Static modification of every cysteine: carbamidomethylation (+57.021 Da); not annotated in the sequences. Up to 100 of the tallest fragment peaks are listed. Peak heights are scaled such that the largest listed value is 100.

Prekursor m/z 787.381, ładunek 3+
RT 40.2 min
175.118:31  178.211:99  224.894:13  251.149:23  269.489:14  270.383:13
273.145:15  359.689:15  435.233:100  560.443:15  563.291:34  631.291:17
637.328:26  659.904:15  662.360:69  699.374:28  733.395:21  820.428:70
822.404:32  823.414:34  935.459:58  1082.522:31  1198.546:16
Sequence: LHEGTVGQLNNDFDSAVQPYR
Match probability: 0.99
Other possibilities: none
Elemental formula: C102H154N30O35
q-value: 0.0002
Stretches of unproven order: L1-H2, E3-V6, G7-Q8, L9-D12, P19-Y20
Explained peaks: [(435.233, "y3"), (820.428, "y7"), (662.360, "y5"), (935.459, "y8"), (563.291, "y4"), (822.404, "b8"), (175.118, "y1"), (1082.522, "y9"), (637.328, "b6"), (251.149, "b2"), (733.395, "y6"), (631.291, "b12-NH3 2+")]

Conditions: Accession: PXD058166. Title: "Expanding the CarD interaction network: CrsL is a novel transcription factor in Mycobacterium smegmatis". The specimen is from Mycolicibacterium smegmatis. The digest was prepared with trypsin. Acquisition: HCD on Orbitrap Fusion Lumos.